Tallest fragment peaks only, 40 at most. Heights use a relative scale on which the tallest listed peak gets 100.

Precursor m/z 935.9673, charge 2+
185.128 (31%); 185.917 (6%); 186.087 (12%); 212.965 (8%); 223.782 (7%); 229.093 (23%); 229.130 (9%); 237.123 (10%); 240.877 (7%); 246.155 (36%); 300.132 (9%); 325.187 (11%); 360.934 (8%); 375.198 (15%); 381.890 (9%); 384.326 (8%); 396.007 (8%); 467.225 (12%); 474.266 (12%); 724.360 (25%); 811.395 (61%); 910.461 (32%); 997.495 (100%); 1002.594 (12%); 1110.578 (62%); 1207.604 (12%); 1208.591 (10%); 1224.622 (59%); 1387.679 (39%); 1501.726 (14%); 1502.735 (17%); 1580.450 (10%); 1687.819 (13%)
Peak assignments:
246.155 → y2
375.198 → y3
474.266 → y4
724.360 → y6
811.395 → y7
910.461 → y8
997.495 → y9
1110.578 → y10
1224.622 → y11
1387.679 → y12
1501.726 → y13
185.128 → b2
229.130 → y2-NH3
1207.604 → y11-NH3
467.225 → b5-NH3
186.087 → internal-AN
229.093 → internal-NN
300.132 → internal-ANN
1502.735 → y13 iso1
Possible identities:
1. IAANNYNLSVSSYVEAR: 99%
Mods: none
Calculated monoisotopic mass: 1869.9221 Da
Mass error: -1.1 ppm
Share of listed intensity explained: 82%
Cleavages seen: 12 of 16
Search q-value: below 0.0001
Source protein: site-specific DNA-methyltransferase (adenine-specific) (hsdM-2, Q8KBA8)
Residues: 459-475
Protein's organism: Chlorobaculum tepidum
Order not fixed by the main ion series: I1-A2, A3-N4, S12-Y13, A16-R17

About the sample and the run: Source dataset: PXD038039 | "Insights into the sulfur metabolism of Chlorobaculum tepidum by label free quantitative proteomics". Sample source (organism): Chlorobaculum tepidum TLS. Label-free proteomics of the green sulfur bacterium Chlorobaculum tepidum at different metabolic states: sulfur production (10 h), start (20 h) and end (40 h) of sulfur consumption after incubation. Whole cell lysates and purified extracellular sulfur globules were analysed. Experimental condition: material: whole cell lysate; time: 40 hours post incubation. Enzyme: trypsin. Fragmentation used: HCD.